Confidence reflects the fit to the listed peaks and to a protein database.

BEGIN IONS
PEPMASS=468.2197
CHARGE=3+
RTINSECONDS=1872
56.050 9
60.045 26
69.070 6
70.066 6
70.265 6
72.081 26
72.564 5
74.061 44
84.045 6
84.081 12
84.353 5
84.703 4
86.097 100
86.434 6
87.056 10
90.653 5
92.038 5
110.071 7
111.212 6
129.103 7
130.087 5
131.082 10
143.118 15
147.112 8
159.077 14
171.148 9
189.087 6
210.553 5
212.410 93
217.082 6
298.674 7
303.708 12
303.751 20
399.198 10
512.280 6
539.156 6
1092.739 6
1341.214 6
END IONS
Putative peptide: TGITDNSSDIHDK (fairly high)
Modified residues: none | Theoretical neutral mass: 1401.6372 Da | Precursor error: +0.0 ppm | Explained intensity: 48% | Source protein: Chromosome partitioning ATPase (FTRO_0220040, A0A3F3H651) | Precursor neutral mass: 1401.637 Da
Matched peaks:
86.097 → Imm-L/I
74.061 → y1++
60.045 → Imm-S
159.077 → b2
84.081 → Imm-K-NH3
399.198 → y3
131.082 → a2
87.056 → Imm-N
147.112 → y1
129.103 → y1-H2O
110.071 → Imm-H
512.280 → y4
130.087 → y1-NH3

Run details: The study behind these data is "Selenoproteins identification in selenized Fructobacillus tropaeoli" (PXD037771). Source species: Fructobacillus tropaeoli. Experimental condition: strain: CRL 2034; material: cell-free extract; medium: MRSf; time: 24 h growth; extract: size-exclusion chromatography selenium peak fraction, trypsin digest. The peptides result from digestion with trypsin. MS2 spectra: HCD, acquired on Q Exactive HF.